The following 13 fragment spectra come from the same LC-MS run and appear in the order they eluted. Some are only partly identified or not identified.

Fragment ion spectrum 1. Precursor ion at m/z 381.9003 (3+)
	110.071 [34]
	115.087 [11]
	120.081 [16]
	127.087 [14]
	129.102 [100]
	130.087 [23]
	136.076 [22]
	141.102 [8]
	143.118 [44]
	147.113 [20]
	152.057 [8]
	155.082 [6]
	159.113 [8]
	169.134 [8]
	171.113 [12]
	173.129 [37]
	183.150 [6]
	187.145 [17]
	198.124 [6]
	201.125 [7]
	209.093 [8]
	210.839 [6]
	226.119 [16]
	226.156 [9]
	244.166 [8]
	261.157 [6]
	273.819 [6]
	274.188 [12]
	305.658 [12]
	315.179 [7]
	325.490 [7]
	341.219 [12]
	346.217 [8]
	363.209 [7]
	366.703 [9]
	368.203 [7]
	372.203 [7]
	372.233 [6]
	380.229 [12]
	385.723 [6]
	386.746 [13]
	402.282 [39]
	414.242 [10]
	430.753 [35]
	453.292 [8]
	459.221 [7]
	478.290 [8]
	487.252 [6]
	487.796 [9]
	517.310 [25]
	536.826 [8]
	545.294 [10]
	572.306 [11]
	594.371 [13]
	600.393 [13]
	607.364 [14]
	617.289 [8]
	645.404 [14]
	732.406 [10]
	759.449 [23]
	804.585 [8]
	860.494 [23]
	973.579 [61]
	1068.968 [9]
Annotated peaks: 129.10 is y1-H2O | 130.09 is y1-NH3 | 143.12 is a2 | 147.11 is y1 | 171.11 is b2 | 380.23 is y6 2+ | 402.28 is y3 | 430.75 is y7 2+ | 459.22 is int TNKD | 478.29 is y8-H2O 2+ | 517.31 is y4 | 536.83 is y9 2+ | 645.40 is y5 | 759.45 is y6 | 860.49 is y7 | 973.58 is y8
Proposed peptide: AVITNKDVRK (0.99)
Backbone bonds with an ion: 8 of 9

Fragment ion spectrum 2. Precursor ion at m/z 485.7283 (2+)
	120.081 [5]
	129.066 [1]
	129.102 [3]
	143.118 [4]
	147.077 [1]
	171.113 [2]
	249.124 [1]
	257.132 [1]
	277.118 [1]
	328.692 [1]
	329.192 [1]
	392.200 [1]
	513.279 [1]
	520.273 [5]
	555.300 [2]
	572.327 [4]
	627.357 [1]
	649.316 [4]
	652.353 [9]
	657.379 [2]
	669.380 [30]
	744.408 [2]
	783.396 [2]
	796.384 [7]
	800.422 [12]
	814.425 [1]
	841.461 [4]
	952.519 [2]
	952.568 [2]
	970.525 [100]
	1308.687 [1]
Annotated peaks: 120.08 is imm(F) | 129.10 is y1-H2O | 147.08 is a2 | 520.27 is y5 | 649.32 is y6 | 796.38 is y7
Proposed peptide: SSFESTANK (0.90)
Backbone bonds with an ion: 3 of 8

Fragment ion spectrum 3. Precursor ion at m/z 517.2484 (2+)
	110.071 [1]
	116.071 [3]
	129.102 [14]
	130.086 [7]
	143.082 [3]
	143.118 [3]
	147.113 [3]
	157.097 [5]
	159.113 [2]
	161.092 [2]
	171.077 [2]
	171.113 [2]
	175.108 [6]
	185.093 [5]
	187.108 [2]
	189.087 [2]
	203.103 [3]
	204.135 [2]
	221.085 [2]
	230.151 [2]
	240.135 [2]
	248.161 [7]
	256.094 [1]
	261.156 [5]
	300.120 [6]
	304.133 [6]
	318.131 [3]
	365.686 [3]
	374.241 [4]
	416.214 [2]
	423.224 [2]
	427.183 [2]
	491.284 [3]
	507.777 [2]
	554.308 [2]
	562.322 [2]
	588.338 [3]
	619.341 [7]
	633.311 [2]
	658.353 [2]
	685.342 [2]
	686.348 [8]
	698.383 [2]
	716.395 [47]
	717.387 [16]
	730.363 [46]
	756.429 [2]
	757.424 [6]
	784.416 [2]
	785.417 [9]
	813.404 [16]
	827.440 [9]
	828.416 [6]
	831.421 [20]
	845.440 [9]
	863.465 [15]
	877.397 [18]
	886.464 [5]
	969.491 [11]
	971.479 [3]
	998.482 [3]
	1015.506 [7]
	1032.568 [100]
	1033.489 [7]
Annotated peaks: 110.07 is imm(H) | 129.10 is a2 | 157.10 is b2 | 240.14 is b3-CH4SO | 304.13 is b3 | 365.69 is y6 2+ | 633.31 is y5 | 730.36 is y6 | 813.40 is y7-CH4SO | 877.40 is y7 | 1033.49 is precursor
Proposed peptide: GVM(+15.99)PSHFSR (0.90)
Backbone bonds with an ion: 3 of 8
Probable co-eluting peptide: TTDPGASSLGK (2+, m/z 517.26): 147.11 is y1 | 203.10 is b2 | 204.14 is y2 | 318.13 is b3 | 491.28 is y5 | 562.32 is y6 | 619.34 is y7 | 716.40 is y8 | 831.42 is y9

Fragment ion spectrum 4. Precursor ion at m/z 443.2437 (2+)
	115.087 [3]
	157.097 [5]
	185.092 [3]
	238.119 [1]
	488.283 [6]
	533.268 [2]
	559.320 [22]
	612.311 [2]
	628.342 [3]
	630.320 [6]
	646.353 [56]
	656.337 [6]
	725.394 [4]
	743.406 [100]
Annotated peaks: 115.09 is a2 | 157.10 is int PS-CO | 185.09 is int PS | 488.28 is y4 | 559.32 is y5 | 612.31 is int PSAARE | 628.34 is y6-H2O | 646.35 is y6 | 725.39 is y7-H2O | 743.41 is y7
Proposed peptide: AAPSAAREL (0.99)
Backbone bonds with an ion: 4 of 8

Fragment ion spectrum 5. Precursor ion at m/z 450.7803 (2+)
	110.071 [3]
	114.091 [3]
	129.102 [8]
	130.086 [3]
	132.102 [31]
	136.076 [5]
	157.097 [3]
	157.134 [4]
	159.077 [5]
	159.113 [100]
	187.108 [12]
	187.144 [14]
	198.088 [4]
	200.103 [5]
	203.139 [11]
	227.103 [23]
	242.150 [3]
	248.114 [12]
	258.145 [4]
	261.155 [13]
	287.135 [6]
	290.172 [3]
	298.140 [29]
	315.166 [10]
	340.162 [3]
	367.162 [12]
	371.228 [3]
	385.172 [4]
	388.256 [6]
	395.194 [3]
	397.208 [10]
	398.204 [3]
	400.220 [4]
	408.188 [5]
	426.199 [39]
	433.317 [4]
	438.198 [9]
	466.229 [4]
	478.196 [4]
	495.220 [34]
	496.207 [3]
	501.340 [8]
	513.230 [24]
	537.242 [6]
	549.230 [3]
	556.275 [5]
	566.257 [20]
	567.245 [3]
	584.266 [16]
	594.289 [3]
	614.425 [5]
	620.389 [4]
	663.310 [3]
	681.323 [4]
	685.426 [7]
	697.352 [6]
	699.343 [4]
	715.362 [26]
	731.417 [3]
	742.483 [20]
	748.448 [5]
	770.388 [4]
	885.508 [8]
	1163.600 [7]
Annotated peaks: 129.10 is y1-H2O | 130.09 is y1-NH3 | 159.08 is b2 | 198.09 is b3-H2O | 258.15 is y2-NH3 | 287.14 is b4 | 371.23 is y3-NH3 | 388.26 is y3 | 400.22 is b5 | 501.34 is y4 | 614.43 is y5 | 742.48 is y7
Proposed peptide: GTGALILQK (0.90)
Backbone bonds with an ion: 4 of 8
Probable co-eluting peptide: SVYDHQGIFKR (3+, m/z 450.57): 187.11 is b2 | 620.39 is y5 | 748.45 is y6 | 885.51 is y7 | 1163.60 is y9

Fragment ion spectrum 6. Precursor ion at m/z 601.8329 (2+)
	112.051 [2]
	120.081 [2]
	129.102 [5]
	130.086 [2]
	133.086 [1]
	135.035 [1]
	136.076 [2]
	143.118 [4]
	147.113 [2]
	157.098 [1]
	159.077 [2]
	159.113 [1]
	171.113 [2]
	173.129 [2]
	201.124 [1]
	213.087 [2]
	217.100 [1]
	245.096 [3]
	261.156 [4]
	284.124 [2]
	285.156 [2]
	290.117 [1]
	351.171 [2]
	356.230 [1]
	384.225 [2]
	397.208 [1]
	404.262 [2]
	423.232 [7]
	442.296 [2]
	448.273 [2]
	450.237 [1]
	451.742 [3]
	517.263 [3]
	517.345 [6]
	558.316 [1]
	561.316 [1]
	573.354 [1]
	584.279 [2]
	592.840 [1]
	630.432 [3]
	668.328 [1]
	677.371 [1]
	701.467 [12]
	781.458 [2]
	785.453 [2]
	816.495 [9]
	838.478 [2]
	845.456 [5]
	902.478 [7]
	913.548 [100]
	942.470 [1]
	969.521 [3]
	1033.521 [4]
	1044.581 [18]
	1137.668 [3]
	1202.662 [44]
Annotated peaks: 129.10 is y1-H2O | 130.09 is y1-NH3 | 147.11 is y1 | 159.08 is b2 | 213.09 is int PD | 284.12 is int PDA | 290.12 is b3 | 397.21 is int PDAI | 404.26 is y3 | 448.27 is y8-H2O 2+ | 517.35 is y4 | 558.32 is y10 2+ | 630.43 is y5 | 701.47 is y6 | 816.50 is y7 | 913.55 is y8 | 1044.58 is y9 | 1202.66 is precursor
Proposed peptide: SAMPDAIIRTK (0.99)
Backbone bonds with an ion: 9 of 10

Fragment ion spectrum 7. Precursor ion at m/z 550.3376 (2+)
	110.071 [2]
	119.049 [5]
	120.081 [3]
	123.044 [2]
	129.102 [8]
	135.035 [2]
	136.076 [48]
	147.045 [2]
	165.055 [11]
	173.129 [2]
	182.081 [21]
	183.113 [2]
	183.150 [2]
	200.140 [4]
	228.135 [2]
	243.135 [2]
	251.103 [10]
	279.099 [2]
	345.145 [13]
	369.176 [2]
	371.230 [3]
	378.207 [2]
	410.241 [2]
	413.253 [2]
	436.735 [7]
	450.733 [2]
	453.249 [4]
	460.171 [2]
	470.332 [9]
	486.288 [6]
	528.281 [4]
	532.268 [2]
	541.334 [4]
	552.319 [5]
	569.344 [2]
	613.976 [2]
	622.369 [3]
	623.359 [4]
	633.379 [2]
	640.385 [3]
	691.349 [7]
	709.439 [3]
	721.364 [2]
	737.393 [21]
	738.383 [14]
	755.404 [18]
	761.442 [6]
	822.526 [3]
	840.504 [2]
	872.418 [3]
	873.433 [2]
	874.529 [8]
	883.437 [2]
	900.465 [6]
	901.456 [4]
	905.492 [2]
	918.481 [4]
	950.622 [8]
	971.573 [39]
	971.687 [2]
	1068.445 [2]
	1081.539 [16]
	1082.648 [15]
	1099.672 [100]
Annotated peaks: 486.29 is y8 2+ | 541.33 is precursor-H2O 2+ | 633.38 is y5 | 761.44 is y6 | 874.53 is y7 | 950.62 is b8 | 971.57 is y8 | 1099.67 is precursor
Proposed peptide: KPIQRTILM (0.90)
Backbone bonds with an ion: 5 of 8

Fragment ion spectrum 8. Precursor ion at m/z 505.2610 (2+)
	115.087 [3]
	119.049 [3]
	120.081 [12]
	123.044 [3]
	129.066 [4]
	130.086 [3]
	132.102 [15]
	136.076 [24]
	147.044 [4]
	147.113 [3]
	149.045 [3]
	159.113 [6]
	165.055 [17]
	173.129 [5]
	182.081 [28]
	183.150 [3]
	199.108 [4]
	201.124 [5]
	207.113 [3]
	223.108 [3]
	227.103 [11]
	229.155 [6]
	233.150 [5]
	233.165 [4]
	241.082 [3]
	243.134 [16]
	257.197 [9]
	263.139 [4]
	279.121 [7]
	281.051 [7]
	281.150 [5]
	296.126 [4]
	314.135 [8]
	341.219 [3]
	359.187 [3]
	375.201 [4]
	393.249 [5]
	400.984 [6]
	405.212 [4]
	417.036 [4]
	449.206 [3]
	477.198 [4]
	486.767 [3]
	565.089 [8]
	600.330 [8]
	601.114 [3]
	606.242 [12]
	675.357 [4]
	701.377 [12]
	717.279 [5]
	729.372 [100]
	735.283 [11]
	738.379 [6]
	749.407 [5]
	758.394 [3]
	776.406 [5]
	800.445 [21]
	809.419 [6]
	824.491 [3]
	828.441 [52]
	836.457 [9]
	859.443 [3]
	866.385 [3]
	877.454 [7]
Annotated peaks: 136.08 is imm(Y) | 182.08 is y1 | 263.14 is y2-H2O | 281.15 is y2 | 359.19 is b3 | 600.33 is b6 | 701.38 is a7 | 729.37 is b7 | 800.45 is a8 | 828.44 is b8
Proposed peptide: AMRIGAEVY (0.80) / AMRLGAEVY (0.20)
The sequence fits with Ile and with Leu.

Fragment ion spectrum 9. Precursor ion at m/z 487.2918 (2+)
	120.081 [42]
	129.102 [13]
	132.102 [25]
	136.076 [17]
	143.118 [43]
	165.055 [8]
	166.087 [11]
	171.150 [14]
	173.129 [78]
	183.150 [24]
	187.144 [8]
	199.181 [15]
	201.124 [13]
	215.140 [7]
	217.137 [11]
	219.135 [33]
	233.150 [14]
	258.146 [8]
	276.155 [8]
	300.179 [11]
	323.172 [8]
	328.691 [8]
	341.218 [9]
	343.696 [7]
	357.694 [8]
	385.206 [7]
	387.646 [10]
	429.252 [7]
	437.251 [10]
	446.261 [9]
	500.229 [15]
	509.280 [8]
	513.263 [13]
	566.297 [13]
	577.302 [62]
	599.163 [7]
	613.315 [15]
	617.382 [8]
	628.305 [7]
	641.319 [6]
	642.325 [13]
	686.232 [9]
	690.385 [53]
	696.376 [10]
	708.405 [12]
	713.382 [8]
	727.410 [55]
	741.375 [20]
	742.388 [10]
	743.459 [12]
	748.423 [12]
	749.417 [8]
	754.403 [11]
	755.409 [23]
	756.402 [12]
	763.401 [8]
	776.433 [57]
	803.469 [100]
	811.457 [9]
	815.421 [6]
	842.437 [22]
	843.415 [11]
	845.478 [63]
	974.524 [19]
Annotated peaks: 129.10 is y1-H2O | 143.12 is a2 | 258.15 is y2-H2O | 276.16 is y2 | 429.25 is int IIMA | 446.26 is y4 | 577.30 is y5 | 690.39 is y6 | 803.47 is y7
Proposed peptide: AVIIMAVEK (0.99)
Backbone bonds with an ion: 5 of 8

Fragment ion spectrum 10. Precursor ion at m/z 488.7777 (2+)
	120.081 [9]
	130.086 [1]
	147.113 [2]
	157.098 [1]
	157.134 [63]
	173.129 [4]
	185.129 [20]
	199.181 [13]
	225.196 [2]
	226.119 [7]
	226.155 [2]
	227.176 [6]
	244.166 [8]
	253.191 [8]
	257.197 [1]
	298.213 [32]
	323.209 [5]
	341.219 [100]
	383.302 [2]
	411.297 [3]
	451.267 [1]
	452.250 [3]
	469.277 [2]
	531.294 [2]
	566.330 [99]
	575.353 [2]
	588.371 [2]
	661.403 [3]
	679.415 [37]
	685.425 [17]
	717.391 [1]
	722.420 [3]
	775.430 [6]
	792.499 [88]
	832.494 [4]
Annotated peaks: 120.08 is imm(F) | 130.09 is y1-NH3 | 147.11 is y1 | 451.27 is y9-H2O 2+ | 588.37 is y6 | 685.43 is y7 | 832.49 is y8
Proposed peptide: GSFPSLAVAK (0.90)
Backbone bonds with an ion: 4 of 9

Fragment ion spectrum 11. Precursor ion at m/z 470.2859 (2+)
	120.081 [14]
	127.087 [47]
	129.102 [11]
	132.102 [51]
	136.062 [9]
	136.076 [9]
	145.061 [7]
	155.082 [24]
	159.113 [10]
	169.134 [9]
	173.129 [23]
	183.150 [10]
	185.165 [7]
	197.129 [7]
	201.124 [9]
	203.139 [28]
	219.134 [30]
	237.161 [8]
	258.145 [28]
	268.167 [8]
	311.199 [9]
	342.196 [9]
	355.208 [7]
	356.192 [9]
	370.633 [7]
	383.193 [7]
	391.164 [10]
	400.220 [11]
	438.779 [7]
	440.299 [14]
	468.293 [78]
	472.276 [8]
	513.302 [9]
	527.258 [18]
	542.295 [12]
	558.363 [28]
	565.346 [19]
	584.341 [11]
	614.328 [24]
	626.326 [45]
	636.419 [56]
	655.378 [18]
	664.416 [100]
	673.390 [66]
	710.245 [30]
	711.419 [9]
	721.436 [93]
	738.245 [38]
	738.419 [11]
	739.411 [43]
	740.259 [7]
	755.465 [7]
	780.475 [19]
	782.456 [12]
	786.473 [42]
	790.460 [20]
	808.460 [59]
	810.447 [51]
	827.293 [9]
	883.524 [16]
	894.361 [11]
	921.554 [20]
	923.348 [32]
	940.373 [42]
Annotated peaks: 132.10 is y1 | 201.12 is y2-H2O | 219.13 is y2 | 258.15 is y3-H2O | 355.21 is b3 | 440.30 is a4 | 468.29 is b4 | 472.28 is y5 | 565.35 is b5 | 636.42 is a6 | 664.42 is b6 | 721.44 is b7 | 790.46 is b8-H2O
Proposed peptide: RPTLPVGSL (0.99)
Backbone bonds with an ion: 6 of 8

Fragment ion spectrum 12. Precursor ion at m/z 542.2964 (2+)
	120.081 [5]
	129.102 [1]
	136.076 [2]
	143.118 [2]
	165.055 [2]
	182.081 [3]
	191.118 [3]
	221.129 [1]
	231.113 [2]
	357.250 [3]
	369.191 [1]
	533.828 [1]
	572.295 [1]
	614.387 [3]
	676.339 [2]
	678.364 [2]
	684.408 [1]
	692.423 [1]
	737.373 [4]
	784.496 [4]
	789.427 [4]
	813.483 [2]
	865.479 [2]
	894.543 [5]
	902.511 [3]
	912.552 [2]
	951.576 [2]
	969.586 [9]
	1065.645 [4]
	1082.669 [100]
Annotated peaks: 120.08 is imm(F) | 136.08 is imm(Y) | 182.08 is y1 | 191.12 is a2 | 676.34 is b6 | 789.43 is b7 | 865.48 is y7 | 902.51 is b8
Proposed peptide: AFNSKQLLY (0.90)
Backbone bonds with an ion: 4 of 8

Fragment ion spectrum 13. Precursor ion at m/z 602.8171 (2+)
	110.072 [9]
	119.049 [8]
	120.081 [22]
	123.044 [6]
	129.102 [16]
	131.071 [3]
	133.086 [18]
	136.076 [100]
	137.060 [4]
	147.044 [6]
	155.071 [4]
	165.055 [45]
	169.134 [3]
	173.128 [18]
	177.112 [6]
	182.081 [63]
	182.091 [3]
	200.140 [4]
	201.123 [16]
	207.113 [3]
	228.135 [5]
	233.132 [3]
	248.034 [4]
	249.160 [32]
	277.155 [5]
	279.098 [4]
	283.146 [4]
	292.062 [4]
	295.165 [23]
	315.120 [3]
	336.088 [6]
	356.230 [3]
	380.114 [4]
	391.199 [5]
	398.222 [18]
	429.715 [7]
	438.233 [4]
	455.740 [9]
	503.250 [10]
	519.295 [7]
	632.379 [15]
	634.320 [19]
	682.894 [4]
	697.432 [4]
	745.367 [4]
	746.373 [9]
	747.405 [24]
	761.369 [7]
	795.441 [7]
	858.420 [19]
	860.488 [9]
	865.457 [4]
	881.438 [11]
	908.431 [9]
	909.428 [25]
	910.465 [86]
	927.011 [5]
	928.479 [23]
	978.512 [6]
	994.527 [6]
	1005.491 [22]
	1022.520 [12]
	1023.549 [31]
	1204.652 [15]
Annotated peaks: 136.08 is imm(Y) | 182.08 is y1 | 200.14 is int NL-CO | 228.14 is int NL | 249.16 is a2 | 277.16 is b2 | 279.10 is int YD | 295.17 is y2 | 356.23 is int LKN | 391.20 is int NLY | 398.22 is b6 2+ | 455.74 is b7 2+ | 519.30 is b4 | 632.38 is b5 | 795.44 is b6 | 910.47 is b7 | 928.48 is y7 | 1023.55 is b8
Proposed peptide: YLKNLYDLY (0.99)
Backbone bonds with an ion: 6 of 8

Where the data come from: The sample was prepared from Homo sapiens. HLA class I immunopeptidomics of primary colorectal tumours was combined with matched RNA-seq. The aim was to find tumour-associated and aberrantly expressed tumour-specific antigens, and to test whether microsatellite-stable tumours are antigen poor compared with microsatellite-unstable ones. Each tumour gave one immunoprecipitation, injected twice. The sample: material: primary tumor tissue (colon); clinical group: colorectal adenocarcinoma; extract: HLA class I peptides (W6/32 immunoprecipitation). Protease: none. Acquired on Orbitrap Ascend.